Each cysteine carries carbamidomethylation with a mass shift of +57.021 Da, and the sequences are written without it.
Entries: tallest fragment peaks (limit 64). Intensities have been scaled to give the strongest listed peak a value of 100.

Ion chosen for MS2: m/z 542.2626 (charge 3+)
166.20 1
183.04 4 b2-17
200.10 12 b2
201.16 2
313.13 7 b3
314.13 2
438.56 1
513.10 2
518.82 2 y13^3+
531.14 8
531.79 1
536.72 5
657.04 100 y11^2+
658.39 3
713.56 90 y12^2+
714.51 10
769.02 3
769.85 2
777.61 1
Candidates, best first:
1) AQIPETTSDYDKEK: good, 90%
PTMs: none; Molecular formula: C69H109N17O28; Matched intensity: 84%; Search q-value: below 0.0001; Precursor neutral mass: 1623.766 Da

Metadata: The sample was obtained from Eubacterium limosum. Recorded for this sample: strain: ATCC 8486; genome: CP019962.1; material: cells; treatment: gamma-butyrobetaine as growth substrate; dose: 50 mM; medium: defined anaerobic low salt medium. The peptides result from digestion with trypsin. Spectra from Orbitrap Fusion. Fragment masses are of low resolution, good to about 0.5 m/z.